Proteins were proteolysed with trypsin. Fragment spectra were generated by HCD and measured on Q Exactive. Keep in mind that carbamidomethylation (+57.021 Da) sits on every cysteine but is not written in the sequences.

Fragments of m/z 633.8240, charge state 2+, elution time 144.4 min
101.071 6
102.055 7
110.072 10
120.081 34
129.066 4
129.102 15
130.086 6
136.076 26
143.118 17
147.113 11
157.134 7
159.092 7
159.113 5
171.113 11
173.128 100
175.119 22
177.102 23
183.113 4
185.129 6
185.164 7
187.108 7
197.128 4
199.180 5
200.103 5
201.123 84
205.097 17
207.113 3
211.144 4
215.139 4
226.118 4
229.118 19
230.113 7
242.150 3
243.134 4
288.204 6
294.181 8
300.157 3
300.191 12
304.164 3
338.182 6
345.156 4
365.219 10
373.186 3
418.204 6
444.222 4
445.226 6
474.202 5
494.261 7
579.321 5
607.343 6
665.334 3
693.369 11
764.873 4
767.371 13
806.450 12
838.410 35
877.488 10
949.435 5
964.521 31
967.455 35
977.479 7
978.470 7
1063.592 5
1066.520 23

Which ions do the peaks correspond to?
* 147.113 = y1
* 294.181 = y2
* 365.219 = y3
* 494.261 = y4
* 607.343 = y5
* 767.371 = y6
* 838.410 = y7
* 967.455 = y8
* 1066.520 = y9
* 201.123 = b2
* 300.191 = b3
* 129.102 = y1-H2O
* 130.086 = y1-NH3
* 183.113 = b2-H2O
* 173.128 = a2
* 215.139 = internal-LE-CO
* 229.118 = internal-VE
* 243.134 = internal-LE
* 300.157 = internal-VEA
* 345.156 = internal-ACL
* 474.202 = internal-EACL
* 102.055 = imm E
* 120.081 = imm F

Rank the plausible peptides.
#1 SLVEACLEAFK, probability 99%
Another precursor seems to contribute: GFVSALNQIYR (2+, m/z 634.34): y1 175.119, b2 205.097, b3 304.164, y2 338.182, y4 579.321, y5 693.369, y6 806.450, y7 877.488, y8 964.521, y9 1063.592